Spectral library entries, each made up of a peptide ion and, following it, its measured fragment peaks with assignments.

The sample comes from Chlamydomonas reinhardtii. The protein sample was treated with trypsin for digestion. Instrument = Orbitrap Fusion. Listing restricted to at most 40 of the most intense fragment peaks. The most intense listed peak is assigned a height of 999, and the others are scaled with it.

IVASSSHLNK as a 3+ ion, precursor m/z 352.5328
110.071  597 H immonium;
129.102  515 y(1)-H2O;
130.086  295 y(1)-NH3;
131.081  290 y(2)++;
143.118  287;
147.113  663 y(1);
150.782  371;
150.785  362;
150.793  235;
173.128  212;
185.165  999 a(2);
217.082  502;
246.181  434;
251.150  229;
261.156  340 y(2);
310.899  216;
312.130  526 int. SSH;
331.197  276;
346.124  392;
357.212  321 y(3)-NH3;
374.239  229 y(3);
381.152  219;
386.702  218 y(7)++;
388.161  225;
396.652  220;
399.162  347 int. SSSH;
422.219  377 y(8)++;
444.745  204;
454.163  207;
493.738  220;
511.297  212 y(4);
512.246  333;
582.962  211;
591.299  839;
628.469  227;
673.951  229;
679.663  213;
685.362  211 y(6);
686.366  272;
697.328  216
P(correct): 0.99

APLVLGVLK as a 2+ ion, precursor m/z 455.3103
129.102  152 y(1)-H2O;
141.102  310 a(2);
147.113  109 y(1);
169.097  281 b(2);
173.485  220;
183.149  442 int. PL-CO;
185.165  148;
211.144  263 int. PL;
243.773  103;
247.393  98;
258.457  100;
260.196  179 y(2);
270.181  165 int. VLG;
282.181  207 b(3);
297.135  102;
310.211  129 int. PLV;
336.469  97;
341.254  124 y(3)-H2O;
383.264  99 int. LVLG;
416.286  180 y(4);
419.792  999 y(8)++;
516.881  124;
529.371  353 y(5);
551.394  107;
551.737  107;
560.370  97;
585.030  103;
616.979  114;
628.439  598 y(6);
663.232  98;
672.806  99;
719.115  113;
720.340  128;
734.442  107;
741.522  624 y(7);
782.046  103;
808.258  98;
838.574  116 y(8);
839.578  122 y(8) 13C;
861.317  116
P(correct): 0.99

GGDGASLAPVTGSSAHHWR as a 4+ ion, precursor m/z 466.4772
129.102  126;
152.056  172;
169.133  534 int. PV-CO;
173.055  120 int. GD;
173.128  176;
173.485  344;
175.119  231 y(1);
197.128  244 int. PV;
199.180  156;
273.134  235;
317.192  187;
356.069  457;
357.066  165;
412.207  437 y(11)+++;
416.445  122;
427.156  172 b(6)-H2O;
430.277  185;
431.085  180;
433.082  180;
469.223  315 y(8)++;
493.135  117;
498.258  118 y(3);
511.242  145;
519.747  999 y(9)++;
540.240  201 b(7)-H2O;
569.281  438 y(10)++;
608.799  139 y(11)-H2O++;
614.396  141;
617.806  639 y(11)++;
630.346  240;
635.314  229 y(4);
653.327  128 y(12)++;
690.349  124;
743.439  179;
793.384  137 y(6);
918.269  120;
937.439  248 y(8);
983.304  118;
1038.484  203 y(9);
1584.255  147
P(correct): 0.99

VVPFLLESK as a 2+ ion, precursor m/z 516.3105
72.081  820 V immonium;
84.081  67 K-NH3 immonium;
86.097  52 L/I immonium;
120.081  23 F immonium;
129.102  109 y(1)-H2O;
130.086  22 y(1)-NH3;
147.112  68 y(1);
171.149  999 a(2);
199.144  316 b(2);
199.180  19 int. LL-CO;
216.134  68 y(2)-H2O;
217.133  533 int. PF-CO;
227.175  52 int. LL;
234.144  412 y(2);
234.168  14;
243.133  36 int. LE;
245.128  437 int. PF;
245.152  19;
261.159  49 int. FL;
330.166  37 int. LES;
345.176  130 y(3)-H2O;
356.216  37 int. LLE;
358.211  393 int. PFL;
363.187  122 y(3);
374.243  40 int. FLL;
417.241  706 y(7)++;
441.249  39;
443.302  45;
445.242  14;
469.247  18;
471.295  104 int. PFLL;
476.271  239 y(4);
487.254  16;
572.342  50;
589.354  600 y(5);
600.340  133 int. PFLLE;
705.382  22;
736.421  542 y(6);
815.455  15;
833.475  587 y(7)
P(correct): 0.99

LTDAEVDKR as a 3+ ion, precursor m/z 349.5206
142.123  135;
149.023  171;
150.764  100;
150.768  111;
150.773  91;
150.777  109;
150.786  239;
150.790  125;
150.799  118;
152.107  107;
159.076  208;
171.077  119;
174.539  81;
175.119  324 y(1);
187.144  144 a(2);
189.087  170 int. TD-CO;
217.082  195 int. TD;
229.001  901;
230.001  88;
259.158  121 y(4)++;
303.214  999 y(2);
314.674  177 y(5)-H2O++;
342.039  85;
365.377  83;
416.711  149 y(7)++;
418.241  94 y(3);
467.235  116 y(8)++;
471.510  81;
506.756  81;
517.309  179 y(4);
616.988  81;
635.283  86;
646.352  304 y(5);
717.389  364 y(6);
766.914  83;
832.417  143 y(7);
901.915  86;
918.021  87;
925.142  81;
1005.365  91
P(correct): 0.99